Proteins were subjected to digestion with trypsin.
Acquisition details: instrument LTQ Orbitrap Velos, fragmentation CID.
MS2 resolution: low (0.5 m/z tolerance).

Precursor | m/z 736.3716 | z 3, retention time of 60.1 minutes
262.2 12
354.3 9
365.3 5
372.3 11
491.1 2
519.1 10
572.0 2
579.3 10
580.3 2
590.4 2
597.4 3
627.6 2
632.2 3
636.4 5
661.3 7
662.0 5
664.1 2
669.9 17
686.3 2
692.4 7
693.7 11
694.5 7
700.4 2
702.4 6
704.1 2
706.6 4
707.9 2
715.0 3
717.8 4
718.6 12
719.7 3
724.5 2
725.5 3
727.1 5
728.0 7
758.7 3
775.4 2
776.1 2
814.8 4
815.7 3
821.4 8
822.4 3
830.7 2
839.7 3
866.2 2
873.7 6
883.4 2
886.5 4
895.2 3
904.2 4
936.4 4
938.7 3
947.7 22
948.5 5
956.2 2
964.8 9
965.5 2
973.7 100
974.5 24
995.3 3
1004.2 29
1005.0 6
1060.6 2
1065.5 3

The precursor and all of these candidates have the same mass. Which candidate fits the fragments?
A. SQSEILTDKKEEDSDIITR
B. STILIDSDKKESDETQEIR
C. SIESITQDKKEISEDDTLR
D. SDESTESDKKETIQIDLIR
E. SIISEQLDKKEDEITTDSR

The answer is E. Ion matches (b and y): 6 for A, 3 for B, 5 for C, 5 for D and 22 for E.

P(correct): 99%
Labelled peaks: 973.7: b17 2+; 1004.2: y17 2+; 947.7: y16 2+; 669.9: y17 3+; 718.6: y12 2+; 262.2: y2; 693.7: b12 2+; 579.3: y5; 964.8: b17-H2O 2+; 821.4: y7; 661.3: y11 2+; 692.4: y6; 636.4: b11 2+; 936.4: y8; 904.2: y15 2+; 886.5: b8; 1065.5: y9; 839.7: y14 2+; 822.4: y7 isotope; 580.3: y5 isotope; 775.4: y13 2+; 1060.6: y18 2+